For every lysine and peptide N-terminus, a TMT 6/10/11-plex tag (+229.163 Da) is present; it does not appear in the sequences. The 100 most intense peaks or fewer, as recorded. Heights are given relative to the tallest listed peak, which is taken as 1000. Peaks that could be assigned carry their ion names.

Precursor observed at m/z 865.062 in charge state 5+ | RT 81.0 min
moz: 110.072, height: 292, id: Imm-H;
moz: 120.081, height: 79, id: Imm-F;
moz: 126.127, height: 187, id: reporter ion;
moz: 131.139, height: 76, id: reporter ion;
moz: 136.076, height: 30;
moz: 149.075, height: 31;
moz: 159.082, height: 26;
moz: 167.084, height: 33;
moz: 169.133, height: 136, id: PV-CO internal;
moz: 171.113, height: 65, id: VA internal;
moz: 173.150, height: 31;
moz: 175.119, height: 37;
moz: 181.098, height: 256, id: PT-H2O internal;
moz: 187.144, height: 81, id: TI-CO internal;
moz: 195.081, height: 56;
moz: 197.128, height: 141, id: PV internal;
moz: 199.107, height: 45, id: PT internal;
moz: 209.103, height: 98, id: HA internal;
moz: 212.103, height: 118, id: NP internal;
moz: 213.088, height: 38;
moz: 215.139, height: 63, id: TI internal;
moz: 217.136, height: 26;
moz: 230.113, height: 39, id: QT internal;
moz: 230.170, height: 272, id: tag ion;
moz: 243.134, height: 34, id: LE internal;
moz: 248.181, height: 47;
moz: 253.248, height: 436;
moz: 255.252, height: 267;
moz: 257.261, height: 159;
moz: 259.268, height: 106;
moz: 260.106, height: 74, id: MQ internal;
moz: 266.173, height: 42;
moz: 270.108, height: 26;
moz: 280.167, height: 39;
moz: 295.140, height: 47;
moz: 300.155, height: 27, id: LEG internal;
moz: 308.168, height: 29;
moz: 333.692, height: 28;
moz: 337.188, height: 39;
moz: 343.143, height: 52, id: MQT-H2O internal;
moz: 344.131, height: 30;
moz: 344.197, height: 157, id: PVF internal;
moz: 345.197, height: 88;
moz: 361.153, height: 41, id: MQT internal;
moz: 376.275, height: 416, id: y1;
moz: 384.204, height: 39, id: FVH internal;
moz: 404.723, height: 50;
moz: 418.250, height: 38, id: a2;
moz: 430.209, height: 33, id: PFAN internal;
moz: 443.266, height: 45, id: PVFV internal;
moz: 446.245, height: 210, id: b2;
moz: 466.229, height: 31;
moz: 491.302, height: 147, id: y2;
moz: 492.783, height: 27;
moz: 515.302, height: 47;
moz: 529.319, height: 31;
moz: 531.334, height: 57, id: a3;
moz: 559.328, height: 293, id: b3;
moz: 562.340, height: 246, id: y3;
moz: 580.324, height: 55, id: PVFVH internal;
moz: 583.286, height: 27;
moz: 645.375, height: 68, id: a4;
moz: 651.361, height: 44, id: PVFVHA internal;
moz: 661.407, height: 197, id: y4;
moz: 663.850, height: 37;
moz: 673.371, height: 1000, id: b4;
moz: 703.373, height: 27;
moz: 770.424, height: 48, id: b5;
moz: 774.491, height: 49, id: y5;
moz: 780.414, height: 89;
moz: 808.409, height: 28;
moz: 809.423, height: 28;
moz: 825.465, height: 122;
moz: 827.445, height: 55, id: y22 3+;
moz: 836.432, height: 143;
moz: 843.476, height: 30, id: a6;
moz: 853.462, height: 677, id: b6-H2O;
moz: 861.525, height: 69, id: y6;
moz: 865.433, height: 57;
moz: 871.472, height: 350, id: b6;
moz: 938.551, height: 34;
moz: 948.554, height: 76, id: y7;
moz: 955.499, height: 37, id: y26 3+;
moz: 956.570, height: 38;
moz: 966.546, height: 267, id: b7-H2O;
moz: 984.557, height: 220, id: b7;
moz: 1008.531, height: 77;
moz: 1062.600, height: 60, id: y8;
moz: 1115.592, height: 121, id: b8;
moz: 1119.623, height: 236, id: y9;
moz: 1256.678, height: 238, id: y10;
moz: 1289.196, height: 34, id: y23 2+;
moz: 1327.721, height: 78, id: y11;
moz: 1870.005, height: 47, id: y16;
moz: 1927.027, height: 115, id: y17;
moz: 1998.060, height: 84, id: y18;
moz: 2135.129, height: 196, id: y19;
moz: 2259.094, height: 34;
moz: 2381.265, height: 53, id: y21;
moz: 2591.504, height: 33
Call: DTINPTLMQTLEGTPVFVHAGPFANIAHGNSSIVADK
Conf.: very strong, 99%
Explained intensity: 76%
Bond coverage: 26 of 36
Taxon: Pisum sativum
Observed mass: 4320.274 Da

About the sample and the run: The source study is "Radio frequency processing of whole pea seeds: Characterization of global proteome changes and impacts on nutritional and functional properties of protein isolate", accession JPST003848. The sample material stems from Lathyrus oleraceus subsp. oleraceus. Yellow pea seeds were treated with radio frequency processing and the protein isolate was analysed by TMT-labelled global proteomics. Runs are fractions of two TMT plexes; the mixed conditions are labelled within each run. Conditions of this sample: material: seed protein isolate. Peptides were generated by digestion with trypsin. Acquisition instrument: Q Exactive.